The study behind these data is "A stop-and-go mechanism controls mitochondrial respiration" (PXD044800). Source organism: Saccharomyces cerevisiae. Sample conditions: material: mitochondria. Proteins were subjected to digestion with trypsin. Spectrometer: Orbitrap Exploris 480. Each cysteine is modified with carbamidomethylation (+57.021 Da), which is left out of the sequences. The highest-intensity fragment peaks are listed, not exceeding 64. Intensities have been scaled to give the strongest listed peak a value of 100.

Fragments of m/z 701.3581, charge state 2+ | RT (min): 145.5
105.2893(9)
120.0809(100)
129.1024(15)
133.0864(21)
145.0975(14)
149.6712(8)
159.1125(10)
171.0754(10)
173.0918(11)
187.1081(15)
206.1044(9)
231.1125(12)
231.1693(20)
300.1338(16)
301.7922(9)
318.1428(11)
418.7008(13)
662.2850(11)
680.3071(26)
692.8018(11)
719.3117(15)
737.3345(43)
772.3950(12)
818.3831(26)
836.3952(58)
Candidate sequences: {"TAM(ox)GFGVGVFTSVL": 0.85}
Modifications: oxidation on M3 | Chemical formula: C64H100N14O19S | Calculated monoisotopic mass: 1400.7010 Da | Intensity explained: 69% | Bonds covered: 5 of 13 | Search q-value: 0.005 | From protein: MICOS complex subunit MIC10 (MIC10, Q96VH5) | Taxon: Saccharomyces cerevisiae | Specificity: one end was not made by the enzyme | Order not fixed by the main ion series: T1-A2, M3-V7, F10-S12, V13-L14
Peak identities:
y2 231.1693
b2 173.0918
b7 680.3071
b8 737.3345
b9 836.3952
b8-H2O 719.3117
b9-CH4SO 772.3950
b9-H2O 818.3831
a2 145.0975
SV-CO internal 159.1125
SV internal 187.1081
imm(F) 120.0809